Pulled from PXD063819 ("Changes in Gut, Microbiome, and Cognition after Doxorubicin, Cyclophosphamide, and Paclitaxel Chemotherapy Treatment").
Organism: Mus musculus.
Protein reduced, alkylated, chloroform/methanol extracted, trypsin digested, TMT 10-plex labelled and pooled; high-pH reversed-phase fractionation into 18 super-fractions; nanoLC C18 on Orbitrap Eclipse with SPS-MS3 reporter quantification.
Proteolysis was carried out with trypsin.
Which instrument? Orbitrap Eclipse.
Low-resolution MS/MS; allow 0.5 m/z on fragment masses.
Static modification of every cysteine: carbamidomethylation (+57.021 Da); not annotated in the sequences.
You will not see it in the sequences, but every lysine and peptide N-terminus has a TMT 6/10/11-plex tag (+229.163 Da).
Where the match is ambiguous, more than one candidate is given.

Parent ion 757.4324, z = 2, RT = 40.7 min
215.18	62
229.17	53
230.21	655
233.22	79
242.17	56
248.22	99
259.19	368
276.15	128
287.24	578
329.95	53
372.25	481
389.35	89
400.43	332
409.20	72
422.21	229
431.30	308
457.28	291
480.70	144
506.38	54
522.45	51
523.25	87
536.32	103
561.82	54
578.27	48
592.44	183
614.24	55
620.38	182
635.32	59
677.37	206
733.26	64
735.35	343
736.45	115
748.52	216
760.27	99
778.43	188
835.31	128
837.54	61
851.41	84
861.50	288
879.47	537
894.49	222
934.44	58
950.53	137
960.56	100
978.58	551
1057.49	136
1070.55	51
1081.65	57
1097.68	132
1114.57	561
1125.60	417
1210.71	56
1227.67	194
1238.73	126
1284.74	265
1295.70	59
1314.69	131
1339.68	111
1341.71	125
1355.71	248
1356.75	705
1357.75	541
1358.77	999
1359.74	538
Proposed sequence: GIGYGTTVFITR [99%]
Modifications: only the fixed ones
Elemental formula: C67[13C]4H113N16[15N]O19
Theoretical neutral mass: 1512.8503 Da
Precursor mass error: -0.0 ppm
Matched intensity: 51%
Bonds covered: 11 of 11
Protein match: Meprin A subunit beta (Mep1b, Q61847)
Protein's organism: Mus musculus
Neutral mass: 1512.850 Da
Residues whose order the peaks leave open: none
Assigned peaks: 259.19 a1+ | 276.15 y2+ | 287.24 b1+ | 372.25 a2+ | 389.35 y3+ | 400.43 b2+ | 457.28 b3+ | 536.32 y4+ | 592.44 a4+ | 614.24 y11++ | 620.38 b4+ | 635.32 y5+ | 677.37 b5+ | 736.45 y6+ | 748.52 parent-H2O++ | 778.43 b6+ | 837.54 y7+ | 861.50 b7-H2O+ | 879.47 b7+ | 894.49 y8+ | 950.53 a8+ | 960.56 b8-H2O+ | 978.58 b8+ | 1057.49 y9+ | 1114.57 y10+ | 1125.60 b9+ | 1227.67 y11+ | 1238.73 b10+ | 1339.68 b11+